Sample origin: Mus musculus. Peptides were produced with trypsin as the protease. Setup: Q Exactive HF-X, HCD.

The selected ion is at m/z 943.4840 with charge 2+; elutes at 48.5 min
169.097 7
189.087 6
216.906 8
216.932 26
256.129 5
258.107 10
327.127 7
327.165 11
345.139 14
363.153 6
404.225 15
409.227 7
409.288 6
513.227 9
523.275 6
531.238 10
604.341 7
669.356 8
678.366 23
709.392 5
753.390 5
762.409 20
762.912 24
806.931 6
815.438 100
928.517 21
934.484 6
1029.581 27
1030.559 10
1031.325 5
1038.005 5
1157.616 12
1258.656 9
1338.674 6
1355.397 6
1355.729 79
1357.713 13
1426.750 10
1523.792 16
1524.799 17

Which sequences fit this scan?
* TSSSPAPTQTLPNSITQR: 99%

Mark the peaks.
y7 (815.438) | y12 (1355.729) | y9 (1029.581) | y14^2 M+1 (762.912) | y12^2 (678.366) | y8 (928.517) | y14^2 (762.409) | y14 M+1 (1524.799) | y14 (1523.792) | y3 (404.225) | b4-H2O (345.139) | y10 (1157.616) | internal PTQ (327.165) | b6 (531.238) | b3-H2O (258.107) | y13 (1426.750) | y11 (1258.656) | b6-H2O (513.227) | y12-H2O^2 (669.356) | y5 (604.341) | internal PA (169.097) | p-H2O^2 (934.484) | b4 (363.153) | b2 (189.087) | internal SPA (256.129)